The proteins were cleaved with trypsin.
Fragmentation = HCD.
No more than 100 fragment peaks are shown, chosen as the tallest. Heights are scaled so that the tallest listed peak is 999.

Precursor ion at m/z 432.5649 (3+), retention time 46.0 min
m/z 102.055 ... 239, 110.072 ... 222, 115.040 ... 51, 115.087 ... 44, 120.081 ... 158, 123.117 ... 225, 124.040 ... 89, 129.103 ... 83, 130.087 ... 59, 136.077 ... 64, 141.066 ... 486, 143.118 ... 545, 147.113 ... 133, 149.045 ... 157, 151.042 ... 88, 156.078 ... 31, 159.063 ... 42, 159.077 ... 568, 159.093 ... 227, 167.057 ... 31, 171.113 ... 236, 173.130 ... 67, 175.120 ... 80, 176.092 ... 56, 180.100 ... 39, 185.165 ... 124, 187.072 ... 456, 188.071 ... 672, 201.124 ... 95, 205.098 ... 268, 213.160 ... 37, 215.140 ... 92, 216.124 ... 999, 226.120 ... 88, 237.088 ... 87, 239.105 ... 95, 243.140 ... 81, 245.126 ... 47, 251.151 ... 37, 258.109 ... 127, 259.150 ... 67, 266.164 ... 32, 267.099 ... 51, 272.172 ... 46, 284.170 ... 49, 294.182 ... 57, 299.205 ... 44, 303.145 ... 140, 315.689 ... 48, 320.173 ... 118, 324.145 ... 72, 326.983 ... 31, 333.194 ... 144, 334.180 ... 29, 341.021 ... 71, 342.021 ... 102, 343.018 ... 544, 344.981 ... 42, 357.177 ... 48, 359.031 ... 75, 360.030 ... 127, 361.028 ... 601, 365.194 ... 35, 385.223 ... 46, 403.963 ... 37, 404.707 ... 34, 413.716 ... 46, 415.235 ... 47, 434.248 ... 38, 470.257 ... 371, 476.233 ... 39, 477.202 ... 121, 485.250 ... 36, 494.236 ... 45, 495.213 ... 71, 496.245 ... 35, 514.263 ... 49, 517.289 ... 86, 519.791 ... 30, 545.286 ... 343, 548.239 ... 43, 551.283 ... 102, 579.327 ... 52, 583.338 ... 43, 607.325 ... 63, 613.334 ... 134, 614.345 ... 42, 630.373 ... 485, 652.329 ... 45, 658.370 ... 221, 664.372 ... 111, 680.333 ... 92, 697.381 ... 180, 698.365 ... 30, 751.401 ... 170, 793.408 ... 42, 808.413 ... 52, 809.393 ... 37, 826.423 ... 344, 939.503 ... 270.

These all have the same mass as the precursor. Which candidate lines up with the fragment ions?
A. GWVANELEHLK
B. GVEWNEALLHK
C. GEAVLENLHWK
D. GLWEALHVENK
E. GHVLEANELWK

Best fit: C
Per candidate, the matched b and y ions number 1 for A, 2 for B, 12 for C, 4 for D and 3 for E.

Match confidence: 0.99
Peak labels: [(102.055, "E immonium"), (110.072, "H immonium"), (129.103, "y1-H2O"), (130.087, "y1-NH3"), (147.113, "y1"), (159.077, "a2"), (159.093, "W immonium"), (187.072, "b2"), (258.109, "b3"), (333.194, "y2"), (357.177, "b4"), (365.194, "internal NLH"), (404.707, "y6-H2O++"), (413.716, "y6++"), (470.257, "b5"), (494.236, "internal ENLH"), (519.791, "y8++"), (583.338, "y4"), (697.381, "y5"), (808.413, "b8-H2O"), (826.423, "b8"), (939.503, "y7")]